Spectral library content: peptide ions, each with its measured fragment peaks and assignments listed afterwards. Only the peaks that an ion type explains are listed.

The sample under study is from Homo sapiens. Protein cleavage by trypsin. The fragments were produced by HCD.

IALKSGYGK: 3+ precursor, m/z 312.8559
(84.081,175) immonium K-17
(86.097,999) immonium L/I
(129.102,401) y1-18
(130.086,37) y1-17
(136.075,37) immonium Y
(147.112,42) y1
(157.133,214) a2
(185.128,39) b2
(186.123,18) y2-18
(204.134,47) y2
(242.186,20) internal LK
(320.176,80) y6^2+
(367.196,13) y3
(376.718,33) y7^2+
(412.236,92) y8^2+
(424.219,32) y4
(493.239,14) y5-18
(511.250,176) y5
(621.331,17) y6-18
(639.345,138) y6
Match confidence: firm, 99%